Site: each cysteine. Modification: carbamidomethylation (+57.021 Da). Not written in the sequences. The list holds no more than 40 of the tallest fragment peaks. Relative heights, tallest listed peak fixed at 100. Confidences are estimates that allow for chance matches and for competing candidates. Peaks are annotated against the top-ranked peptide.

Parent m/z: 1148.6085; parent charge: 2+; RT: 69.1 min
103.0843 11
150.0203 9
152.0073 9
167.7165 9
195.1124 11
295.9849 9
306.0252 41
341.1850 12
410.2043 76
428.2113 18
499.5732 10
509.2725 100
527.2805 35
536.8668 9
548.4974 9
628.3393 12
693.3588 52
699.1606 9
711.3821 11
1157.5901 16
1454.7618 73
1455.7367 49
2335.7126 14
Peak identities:
  195.1124 b2-H2O
  341.1850 b3
  410.2043 b4-H2O
  428.2113 b4
  509.2725 b5-H2O
  527.2805 b5
  628.3393 b6
  711.3821 b7-H2O
  1157.5901 y10
  1454.7618 y13
Potential peptides:
1. [+42.0106]-LGQSVTTIPTVGFNVETVTYK, 40%

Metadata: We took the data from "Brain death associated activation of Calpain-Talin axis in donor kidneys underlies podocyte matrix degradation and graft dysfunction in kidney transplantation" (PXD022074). Organism: Homo sapiens. Recorded for this sample: run type: fraction series; material: kidney cortex biopsy, pooled; fraction: gel slice 21. The enzyme used for digestion was trypsin. Measured on Q Exactive HF.